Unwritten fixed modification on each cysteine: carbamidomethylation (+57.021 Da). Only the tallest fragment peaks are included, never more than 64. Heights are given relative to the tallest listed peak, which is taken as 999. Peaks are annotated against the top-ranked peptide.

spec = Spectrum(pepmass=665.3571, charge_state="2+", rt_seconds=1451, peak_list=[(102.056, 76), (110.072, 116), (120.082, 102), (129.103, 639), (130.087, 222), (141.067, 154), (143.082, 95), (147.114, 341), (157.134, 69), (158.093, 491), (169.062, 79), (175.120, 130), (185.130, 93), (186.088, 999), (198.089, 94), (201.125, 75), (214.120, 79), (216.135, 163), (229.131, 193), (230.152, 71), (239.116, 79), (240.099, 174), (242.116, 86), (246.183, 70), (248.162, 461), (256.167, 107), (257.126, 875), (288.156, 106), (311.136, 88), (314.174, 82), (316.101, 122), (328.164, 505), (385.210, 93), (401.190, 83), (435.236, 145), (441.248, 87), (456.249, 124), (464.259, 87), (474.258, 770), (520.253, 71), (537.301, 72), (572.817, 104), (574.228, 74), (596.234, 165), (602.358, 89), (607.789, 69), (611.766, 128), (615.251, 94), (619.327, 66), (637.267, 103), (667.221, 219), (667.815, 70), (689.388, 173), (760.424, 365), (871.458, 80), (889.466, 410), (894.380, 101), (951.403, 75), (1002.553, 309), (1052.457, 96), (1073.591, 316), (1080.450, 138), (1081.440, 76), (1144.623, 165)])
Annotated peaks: imm. E (102.06), y_1-H2O (129.10), y_1-NH3 (130.09), int(AA) (143.08), y_1 (147.11), int(AL-CO) (157.13), a_2 (158.09), b_2-NH3 (169.06), int(AL) (185.13), b_2 (186.09), int(AAA) (214.12), int(SK) (216.14), a_3 (229.13), y_2-H2O (230.15), b_3-H2O (239.12), b_3-NH3 (240.10), y_2 (248.16), int(AAL) (256.17), b_3 (257.13), b_4-NH3 (311.14), int(ALE) (314.17), b_4 (328.16), int(AALE) (385.21), b_5 (441.25), y_4-H2O (456.25), y_4 (474.26), y_10++ (537.30), y_11++ (572.82), y_5 (602.36), y_6 (689.39), y_7 (760.42), y_8-H2O (871.46), y_8 (889.47), y_9 (1002.55), y_10 (1073.59), y_11 (1144.62)
Top hit: NAAALEASKPETK (very strong)
Molecular formula: C56H96N16O21 | Monoisotopic mass: 1328.6936 Da | Precursor error: +4.5 ppm | Bond coverage: 10 of 12 | Source protein: Myosin 2 (MYO2, Q5AKW2) | Organism: Candida albicans

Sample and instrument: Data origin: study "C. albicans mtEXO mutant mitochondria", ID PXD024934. The sample is from Candida albicans. The sample: material: isolated mitochondria; extract: FASP trypsin digest. enzyme=trypsin. Setup: LTQ Orbitrap Elite, HCD.